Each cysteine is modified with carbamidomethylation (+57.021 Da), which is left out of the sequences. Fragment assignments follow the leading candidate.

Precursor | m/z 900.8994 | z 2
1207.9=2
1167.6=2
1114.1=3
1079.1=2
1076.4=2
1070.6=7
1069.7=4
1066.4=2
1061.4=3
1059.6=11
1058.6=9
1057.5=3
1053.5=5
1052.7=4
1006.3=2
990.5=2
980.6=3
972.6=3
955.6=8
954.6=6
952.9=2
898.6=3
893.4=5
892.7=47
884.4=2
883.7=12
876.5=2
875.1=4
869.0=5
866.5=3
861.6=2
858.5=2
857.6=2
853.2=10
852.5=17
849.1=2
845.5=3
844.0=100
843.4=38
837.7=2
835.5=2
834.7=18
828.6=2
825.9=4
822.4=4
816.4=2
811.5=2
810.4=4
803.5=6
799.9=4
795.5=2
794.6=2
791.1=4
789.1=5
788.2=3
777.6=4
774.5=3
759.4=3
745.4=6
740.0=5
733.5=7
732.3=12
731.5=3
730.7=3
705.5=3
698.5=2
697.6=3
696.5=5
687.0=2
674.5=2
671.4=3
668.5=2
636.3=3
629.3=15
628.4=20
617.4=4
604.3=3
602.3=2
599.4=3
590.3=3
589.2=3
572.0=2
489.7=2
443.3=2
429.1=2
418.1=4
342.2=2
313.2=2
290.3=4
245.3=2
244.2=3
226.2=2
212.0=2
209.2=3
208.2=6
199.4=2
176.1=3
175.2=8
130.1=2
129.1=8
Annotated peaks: 175.2 is y1 +R, 290.3 is y2 +D, 418.1 is y3 +Q, 628.4 is y5 +PL, 795.5 is y6 +S(+79.97), 1167.6 is y10, 226.2 is b2 +QP, 313.2 is b3 +S, 893.4 is b9, 810.4 is y7-H3PO4, 954.6 is y9-H3PO4, 208.2 is b2-H2O, 617.4 is b6-NH3, 732.3 is b7-NH3, 876.5 is b9-NH3, 811.5 is y7-H3PO4 isotope
Peptide call: QPSPSHDGSLS(+79.97)PLQDR - 98%
Intensity explained: 14% | Backbone bonds with an ion: 9 of 15 | Protein match: Protein phosphatase 1 regulatory subunit 14A (PPP1R14A, Q96A00)

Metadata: Material from Homo sapiens was analysed. Experimental condition: material: fresh frozen brain tissue; clinical group: glioblastoma multiforme. The peptides were measured on Orbitrap Fusion Lumos. Low-resolution MS/MS; allow 0.5 m/z on fragment masses.